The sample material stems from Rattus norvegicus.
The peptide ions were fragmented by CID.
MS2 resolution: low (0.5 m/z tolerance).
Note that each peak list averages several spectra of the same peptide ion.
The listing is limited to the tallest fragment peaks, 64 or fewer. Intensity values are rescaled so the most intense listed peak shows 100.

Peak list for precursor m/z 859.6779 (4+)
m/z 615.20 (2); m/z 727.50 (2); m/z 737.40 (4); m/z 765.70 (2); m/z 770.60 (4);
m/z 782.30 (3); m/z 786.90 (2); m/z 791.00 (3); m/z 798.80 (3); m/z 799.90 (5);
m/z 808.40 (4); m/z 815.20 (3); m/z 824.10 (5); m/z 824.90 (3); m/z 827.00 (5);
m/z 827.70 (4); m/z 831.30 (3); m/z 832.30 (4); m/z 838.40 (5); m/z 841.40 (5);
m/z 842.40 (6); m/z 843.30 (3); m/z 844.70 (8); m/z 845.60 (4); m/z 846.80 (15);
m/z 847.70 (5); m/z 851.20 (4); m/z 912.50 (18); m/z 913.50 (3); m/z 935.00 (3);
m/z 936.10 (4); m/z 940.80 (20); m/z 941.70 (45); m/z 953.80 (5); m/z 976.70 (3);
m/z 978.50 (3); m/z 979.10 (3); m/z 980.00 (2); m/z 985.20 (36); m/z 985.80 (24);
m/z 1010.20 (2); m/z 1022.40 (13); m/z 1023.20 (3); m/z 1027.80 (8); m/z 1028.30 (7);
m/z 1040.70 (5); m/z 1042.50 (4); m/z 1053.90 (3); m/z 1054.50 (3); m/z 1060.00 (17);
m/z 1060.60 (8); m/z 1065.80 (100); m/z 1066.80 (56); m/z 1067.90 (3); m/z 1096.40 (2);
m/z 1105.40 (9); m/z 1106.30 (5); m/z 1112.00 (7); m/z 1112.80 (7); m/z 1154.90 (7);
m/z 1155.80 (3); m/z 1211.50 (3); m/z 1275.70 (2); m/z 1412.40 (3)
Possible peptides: {"LQNQMSGQQLVEQSHVVLC(+57.02)TLWESHVTQR": "very strong, 99%"}
Modifications: carbamidomethylation on C19
Chemical formula: C146H235N45O47S2
Order taken from the database: L1-Q2, N3-Q4, G7-V11, Q13-L21, W22-E23, S24-R29
Ion assignments: {"1065.80": "y27^3+", "985.20": "y25^3+", "912.50": "y23^3+", "1060.00": "y27-NH3^3+ or y27-H2O^3+", "1105.40": "y18^2+", "838.40": "y7-H2O", "1040.70": "y17^2+", "1042.50": "y8", "615.20": "b5", "727.50": "y6"}